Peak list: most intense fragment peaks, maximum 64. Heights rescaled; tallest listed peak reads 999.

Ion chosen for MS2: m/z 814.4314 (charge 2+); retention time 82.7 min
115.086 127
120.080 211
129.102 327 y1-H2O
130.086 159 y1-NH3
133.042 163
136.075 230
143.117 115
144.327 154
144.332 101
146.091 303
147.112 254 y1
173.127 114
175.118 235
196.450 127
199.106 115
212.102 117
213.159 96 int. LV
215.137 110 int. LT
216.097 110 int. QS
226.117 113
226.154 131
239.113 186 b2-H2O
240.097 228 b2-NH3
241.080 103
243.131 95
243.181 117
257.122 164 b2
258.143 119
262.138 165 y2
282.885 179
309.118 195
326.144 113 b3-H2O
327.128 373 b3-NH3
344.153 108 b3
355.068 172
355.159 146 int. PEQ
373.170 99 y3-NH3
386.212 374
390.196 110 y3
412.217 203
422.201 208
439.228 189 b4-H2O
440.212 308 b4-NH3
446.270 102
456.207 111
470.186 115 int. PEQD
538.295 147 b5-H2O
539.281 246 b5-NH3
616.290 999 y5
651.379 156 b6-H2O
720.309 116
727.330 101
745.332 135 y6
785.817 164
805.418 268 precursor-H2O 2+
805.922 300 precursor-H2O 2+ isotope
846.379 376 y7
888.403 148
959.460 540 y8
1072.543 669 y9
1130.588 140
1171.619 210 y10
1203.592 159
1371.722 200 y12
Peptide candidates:
1) QQSLVILTEPEQDK - 99%
Mods: none
Bonds covered: 11 of 13
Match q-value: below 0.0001
Source protein: Keratin 222 (KRT222, A0A671TPN9)
Observed mass: 1626.848 Da
Order taken from the database: P10-E11

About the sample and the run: Material from Sparus aurata was analysed. Sample details: material: skin mucus; treatment: repeated net-handling. Proteins were proteolysed with trypsin. Analysis was carried out on Q Exactive.